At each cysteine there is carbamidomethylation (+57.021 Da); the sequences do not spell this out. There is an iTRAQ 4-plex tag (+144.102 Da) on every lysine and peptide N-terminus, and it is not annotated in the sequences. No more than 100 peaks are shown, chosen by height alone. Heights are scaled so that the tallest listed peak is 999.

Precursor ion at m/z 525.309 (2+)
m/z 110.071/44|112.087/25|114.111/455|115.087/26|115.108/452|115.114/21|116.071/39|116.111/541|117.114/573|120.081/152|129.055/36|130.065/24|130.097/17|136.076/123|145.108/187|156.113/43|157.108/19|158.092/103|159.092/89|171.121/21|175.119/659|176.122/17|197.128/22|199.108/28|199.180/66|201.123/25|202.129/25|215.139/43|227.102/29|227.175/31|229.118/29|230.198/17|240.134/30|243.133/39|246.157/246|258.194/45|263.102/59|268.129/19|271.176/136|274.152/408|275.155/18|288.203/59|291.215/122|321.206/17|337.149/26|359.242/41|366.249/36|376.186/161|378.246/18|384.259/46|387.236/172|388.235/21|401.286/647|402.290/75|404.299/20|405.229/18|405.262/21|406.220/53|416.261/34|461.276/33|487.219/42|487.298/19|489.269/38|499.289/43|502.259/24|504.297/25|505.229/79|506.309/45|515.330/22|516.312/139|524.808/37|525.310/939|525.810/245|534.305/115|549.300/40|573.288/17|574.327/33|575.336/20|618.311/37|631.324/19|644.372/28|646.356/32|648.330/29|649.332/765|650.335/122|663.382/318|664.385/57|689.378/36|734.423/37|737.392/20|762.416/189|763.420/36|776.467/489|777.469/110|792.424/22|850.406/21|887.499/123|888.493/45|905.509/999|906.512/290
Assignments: {"112.087": "R-NH3 immonium", "114.111": "reporter ion", "115.108": "reporter ion", "115.114": "reporter ion", "116.111": "reporter ion", "117.114": "reporter ion", "120.081": "F immonium", "145.108": "cleaved tag", "157.108": "y1-H2O", "158.092": "y1-NH3", "175.119": "y1", "176.122": "y1 isotope", "199.180": "LI-CO internal", "201.123": "DL-CO internal", "227.175": "LI internal", "229.118": "DL internal", "246.157": "a1", "263.102": "FD internal", "271.176": "y2-NH3", "274.152": "b1", "275.155": "b1 isotope", "288.203": "y2", "359.242": "a2", "376.186": "IFD internal", "384.259": "y3-NH3", "387.236": "b2", "401.286": "y3", "402.290": "y3 isotope", "489.269": "IFDL internal", "499.289": "y4-NH3", "506.309": "a3", "516.312": "y4", "525.310": "precursor^2+", "525.810": "precursor^2+ isotope", "534.305": "b3", "631.324": "b4-H2O", "646.356": "y5-NH3", "649.332": "b4", "650.335": "b4 isotope", "663.382": "y5", "664.385": "y5 isotope", "734.423": "a5", "762.416": "b5", "763.420": "b5 isotope", "776.467": "y6", "777.469": "y6 isotope"}
Interpretation: EIFDLIR
How sure: very strong
Mods: only the fixed ones; Formula: C46[13C]3H80N11[15N]O13; Calculated monoisotopic mass: 1048.6039 Da; Share of listed intensity explained: 74%; Bond coverage: 6 of 6; Protein: Cytosolic iron-sulfur assembly component 2B (Ciao2b, Q9D187); Organism: Mus musculus; Precursor neutral mass: 1048.603 Da

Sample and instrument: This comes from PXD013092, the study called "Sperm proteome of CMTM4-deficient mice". The sample analysed here came from Mus musculus. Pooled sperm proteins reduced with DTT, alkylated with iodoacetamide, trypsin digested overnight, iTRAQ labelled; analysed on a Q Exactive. Sample details: material: sperm; itraq mix: Cmtm4 knockout and wild type. The digesting enzyme was trypsin. The instrument used was Q Exactive.